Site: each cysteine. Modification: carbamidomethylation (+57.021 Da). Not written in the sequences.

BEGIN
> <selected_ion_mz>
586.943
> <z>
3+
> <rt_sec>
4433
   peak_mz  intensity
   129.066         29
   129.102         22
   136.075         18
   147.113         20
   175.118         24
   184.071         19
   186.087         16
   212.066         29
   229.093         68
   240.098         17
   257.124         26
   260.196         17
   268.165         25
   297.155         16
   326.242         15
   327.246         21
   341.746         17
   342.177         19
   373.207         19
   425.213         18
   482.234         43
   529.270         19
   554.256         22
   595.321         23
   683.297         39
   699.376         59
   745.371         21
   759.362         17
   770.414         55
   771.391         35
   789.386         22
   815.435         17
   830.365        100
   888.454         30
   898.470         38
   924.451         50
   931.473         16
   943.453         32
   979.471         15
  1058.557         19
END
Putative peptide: M(ox)ALEGM(ox)GIGSGQLGYSR
Chance of being right: 0.90
Chemical formula: C72H119N21O26S2
Monoisotopic mass: 1757.8077 Da
Bonds covered: 5 of 16
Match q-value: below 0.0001
From protein: Epsin-3 (Epn3, Q91W69)
Protein's organism: Mus musculus
Order not fixed by the main ion series: M1-I8, G9-Q12, Y15-S16
Ions assigned:
| m/z | ion |
|---|---|
| 924.451 | y9 |
| 482.234 | y4 |
| 268.165 | b3-CH4SO |
| 175.118 | y1 |
| 595.321 | y5 |
| 136.075 | imm(Y) |
| 425.213 | y3 |
Further peaks fit a co-eluting peptide: NNIFEESYR, charge 2, m/z 586.27; its peaks: b2 229.093, b3 342.177, y4 554.256, y5 683.297, y6 830.365, y7 943.453

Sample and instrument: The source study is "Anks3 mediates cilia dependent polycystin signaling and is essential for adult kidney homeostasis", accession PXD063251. The specimen is from Mus musculus. Sample conditions: strain: Pkd1 flox/flox; Pax8rtTA; TetOCre; material: primary kidney cell culture; extract: anti-Anks3 immunoprecipitate, 75 kDa gel band. For digestion, trypsin was used. Instrument for these spectra: Q Exactive Plus.